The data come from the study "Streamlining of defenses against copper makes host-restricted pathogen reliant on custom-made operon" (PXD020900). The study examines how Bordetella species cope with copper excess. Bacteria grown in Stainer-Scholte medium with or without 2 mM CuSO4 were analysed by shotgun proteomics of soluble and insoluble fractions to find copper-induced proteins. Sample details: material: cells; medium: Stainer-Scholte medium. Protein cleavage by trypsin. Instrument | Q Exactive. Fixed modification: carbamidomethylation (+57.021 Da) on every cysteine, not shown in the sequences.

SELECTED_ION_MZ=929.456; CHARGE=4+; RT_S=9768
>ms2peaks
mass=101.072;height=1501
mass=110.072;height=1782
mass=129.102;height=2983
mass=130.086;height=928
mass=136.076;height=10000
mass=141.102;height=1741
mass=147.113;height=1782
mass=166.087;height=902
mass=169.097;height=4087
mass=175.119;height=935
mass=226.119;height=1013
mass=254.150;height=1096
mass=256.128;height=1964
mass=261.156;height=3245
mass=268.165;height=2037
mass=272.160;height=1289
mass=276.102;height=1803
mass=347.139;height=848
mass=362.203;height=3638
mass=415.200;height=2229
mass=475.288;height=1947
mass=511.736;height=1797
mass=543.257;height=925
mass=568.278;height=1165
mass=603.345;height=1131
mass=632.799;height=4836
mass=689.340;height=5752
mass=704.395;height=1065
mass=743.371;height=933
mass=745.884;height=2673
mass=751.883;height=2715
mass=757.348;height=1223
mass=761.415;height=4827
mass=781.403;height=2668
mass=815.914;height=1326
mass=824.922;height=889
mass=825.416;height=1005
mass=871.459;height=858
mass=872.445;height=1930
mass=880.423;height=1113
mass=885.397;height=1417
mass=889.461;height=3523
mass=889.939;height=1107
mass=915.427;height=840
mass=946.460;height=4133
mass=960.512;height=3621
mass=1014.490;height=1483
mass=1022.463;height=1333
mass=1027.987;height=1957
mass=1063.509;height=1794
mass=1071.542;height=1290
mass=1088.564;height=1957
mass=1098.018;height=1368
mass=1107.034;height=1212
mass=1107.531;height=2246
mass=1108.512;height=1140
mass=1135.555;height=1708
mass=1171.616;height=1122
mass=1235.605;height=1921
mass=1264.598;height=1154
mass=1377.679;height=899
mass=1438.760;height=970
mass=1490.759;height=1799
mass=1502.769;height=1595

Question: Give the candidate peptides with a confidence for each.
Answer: EDVRQEQHIELIASENYASPAVM[Oxidation]QAQGTQLTNK
Certainty: very high, 99%

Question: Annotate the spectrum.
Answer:
y(1)	147.113
y(2)	261.156
y(3)	362.203
y(4)	475.288
y(5)	603.345
y(6)	704.395
y(7)	761.415
y(9)	960.512
y(10)	1088.564
y(11)	1235.605
y(14)	1502.769
y(14) 2+	751.883
b(6)	757.348
b(7)	885.397
b(8)	1022.463
b(8) 2+	511.736
b(9)	1135.555
b(9) 2+	568.278
b(10)	1264.598
b(10) 2+	632.799
b(11)	1377.679
b(11) 2+	689.340
b(12)	1490.759
b(12) 2+	745.884
b(13) 2+	781.403
b(14) 2+	824.922
b(16) 2+	946.460
b(17) 2+	1027.987
b(18) 2+	1063.509
b(19) 2+	1107.034
y(1)-H2O	129.102
y(1)-NH3	130.086
y(8)-H2O	871.459
y(8)-NH3	872.445
y(10)-NH3	1071.542
y(14)-CH4SO	1438.760
y(14)-NH3 2+	743.371
b(14)-H2O 2+	815.914
b(19)-H2O 2+	1098.018
internal-PA-CO	141.102
internal-PA	169.097
internal-IAS-H2O	254.150
internal-ASP	256.128
internal-PAV	268.165
internal-IAS	272.160
internal-M[Oxidation]Q	276.102
internal-M[Oxidation]QA	347.139
internal-PAVM[Oxidation]	415.200
internal-PAVM[Oxidation]Q	543.257
Q immonium	101.072
H immonium	110.072
Y immonium	136.076
b(14) 2+ isotope	825.416
b(19) 2+ isotope	1107.531

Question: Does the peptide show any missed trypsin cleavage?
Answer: 1, namely after R4.

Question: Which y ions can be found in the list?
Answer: y1, y2, y3, y4, y5, y6, y7, y9, y10, y11 and y14.

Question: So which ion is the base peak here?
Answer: For m/z 136.076, the assignment is Y immonium: the immonium ion of tyrosine.